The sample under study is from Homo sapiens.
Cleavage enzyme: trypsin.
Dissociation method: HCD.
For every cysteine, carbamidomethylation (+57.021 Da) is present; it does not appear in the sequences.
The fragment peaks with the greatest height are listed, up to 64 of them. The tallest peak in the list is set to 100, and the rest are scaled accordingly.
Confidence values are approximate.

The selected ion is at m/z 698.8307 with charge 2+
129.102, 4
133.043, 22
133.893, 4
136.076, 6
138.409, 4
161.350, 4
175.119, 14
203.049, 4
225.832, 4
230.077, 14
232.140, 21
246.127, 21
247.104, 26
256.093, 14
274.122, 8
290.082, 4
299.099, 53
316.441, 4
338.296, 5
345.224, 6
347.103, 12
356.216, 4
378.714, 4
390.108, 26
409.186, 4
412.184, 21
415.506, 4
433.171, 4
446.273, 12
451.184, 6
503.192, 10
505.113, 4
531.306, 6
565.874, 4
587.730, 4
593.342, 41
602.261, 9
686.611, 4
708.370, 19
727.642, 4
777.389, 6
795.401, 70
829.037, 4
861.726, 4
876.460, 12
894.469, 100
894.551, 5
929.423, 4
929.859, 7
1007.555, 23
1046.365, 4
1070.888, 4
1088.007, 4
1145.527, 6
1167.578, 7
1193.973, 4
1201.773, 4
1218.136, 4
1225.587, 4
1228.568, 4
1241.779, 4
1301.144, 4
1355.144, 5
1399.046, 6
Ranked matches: {"(+43.01)-GECIVSDFTIGR": "99%"}
Molecular formula: C58H93N17O21S
Calculated monoisotopic mass: 1395.6453 Da
Share of listed intensity explained: 61%
Bond coverage: 10 of 11
Protein: Nuclear pore complex protein Nup98-Nup96 (NUP98, P52948)
Position in protein: 758-769
Peak assignments:
129.102, 4 <?>
133.043, 22 <C(cam) immonium>
133.893, 4 <?>
136.076, 6 <?>
138.409, 4 <?>
161.350, 4 <?>
175.119, 14 <y1>
203.049, 4 <?>
225.832, 4 <?>
230.077, 14 <b2>
232.140, 21 <y2>
246.127, 21 <int CI-CO>
247.104, 26 <?>
256.093, 14 <?>
274.122, 8 <int CI>
290.082, 4 <int EC>
299.099, 53 <?>
316.441, 4 <?>
338.296, 5 <?>
345.224, 6 <y3>
347.103, 12 <?>
356.216, 4 <?>
378.714, 4 <?>
390.108, 26 <b3>
409.186, 4 <?>
412.184, 21 <?>
415.506, 4 <?>
433.171, 4 <?>
446.273, 12 <y4>
451.184, 6 <int SDFT>
503.192, 10 <b4>
505.113, 4 <?>
531.306, 6 <?>
565.874, 4 <?>
587.730, 4 <?>
593.342, 41 <y5>
602.261, 9 <b5>
686.611, 4 <?>
708.370, 19 <y6>
727.642, 4 <?>
777.389, 6 <y7-H2O>
795.401, 70 <y7>
829.037, 4 <?>
861.726, 4 <?>
876.460, 12 <y8-H2O>
894.469, 100 <y8>
894.551, 5 <?>
929.423, 4 <?>
929.859, 7 <?>
1007.555, 23 <y9>
1046.365, 4 <?>
1070.888, 4 <?>
1088.007, 4 <?>
1145.527, 6 <?>
1167.578, 7 <y10>
1193.973, 4 <?>
1201.773, 4 <?>
1218.136, 4 <?>
1225.587, 4 <?>
1228.568, 4 <?>
1241.779, 4 <?>
1301.144, 4 <?>
1355.144, 5 <?>
1399.046, 6 <?>